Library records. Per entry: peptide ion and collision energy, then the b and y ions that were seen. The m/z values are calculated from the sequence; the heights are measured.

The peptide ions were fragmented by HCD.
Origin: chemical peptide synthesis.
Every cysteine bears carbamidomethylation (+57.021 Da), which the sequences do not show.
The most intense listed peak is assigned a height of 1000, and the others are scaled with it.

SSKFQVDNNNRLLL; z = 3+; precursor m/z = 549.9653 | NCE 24
{132.102, 520} (y1);
{175.071, 50} (b2);
{245.186, 210} (y2);
{289.650, 40} (b5^2+);
{303.166, 30} (b3);
{339.184, 50} (b6^2+);
{396.698, 140} (b7^2+);
{428.754, 30} (y7^2+);
{450.235, 30} (b4);
{453.719, 30} (b8^2+);
{486.267, 20} (y8^2+);
{510.741, 40} (b9^2+);
{514.371, 50} (y4);
{535.801, 10} (y9^2+);
{578.293, 180} (b5);
{628.414, 120} (y5);
{645.813, 360} (b11^2+);
{677.362, 90} (b6);
{702.355, 1000} (b12^2+);
{737.412, 90} (y12^2+);
{758.897, 760} (b13^2+);
{780.928, 30} (y13^2+);
{792.389, 70} (b7);
{856.500, 130} (y7);
{906.432, 20} (b8);
{971.527, 90} (y8)

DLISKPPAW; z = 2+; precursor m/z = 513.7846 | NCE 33
{205.097, 70} (y1);
{229.118, 380} (b2);
{276.134, 10} (y2);
{342.202, 40} (b3);
{373.187, 40} (y3);
{399.729, 30} (y7^2+);
{429.234, 20} (b4);
{470.240, 1000} (y4);
{598.335, 90} (y5);
{685.367, 340} (y6);
{798.451, 170} (y7);
{822.472, 10} (b8)

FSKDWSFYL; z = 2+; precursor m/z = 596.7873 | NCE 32
{132.102, 510} (y1);
{235.108, 190} (b2);
{295.165, 1000} (y2);
{363.203, 50} (b3);
{376.174, 40} (b6^2+);
{449.708, 30} (b7^2+);
{478.230, 290} (b4);
{664.309, 340} (b5);
{751.341, 470} (b6);
{898.409, 660} (b7);
{958.467, 110} (y7);
{1045.499, 130} (y8);
{1061.473, 80} (b8)

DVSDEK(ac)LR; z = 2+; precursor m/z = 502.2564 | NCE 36
{175.119, 130} (y1);
{215.103, 150} (b2);
{288.203, 70} (y2);
{302.135, 10} (b3);
{458.309, 140} (y3);
{587.351, 350} (y4);
{702.378, 190} (y5);
{789.410, 1000} (y6)

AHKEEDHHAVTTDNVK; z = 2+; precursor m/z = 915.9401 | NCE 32
{147.113, 200} (y1);
{209.103, 1000} (b2);
{337.198, 210} (b3);
{360.224, 270} (y3);
{576.299, 170} (y5);
{577.771, 170} (b10^2+);
{595.283, 170} (b5);
{677.346, 590} (y6);
{710.310, 450} (b6);
{793.353, 890} (b14^2+);
{811.892, 570} (y14^2+);
{842.887, 520} (b15^2+);
{847.452, 240} (y8);
{880.422, 200} (y15^2+);
{1121.570, 560} (y10);
{1154.534, 330} (b10);
{1494.682, 320} (y13);
{1622.777, 160} (y14)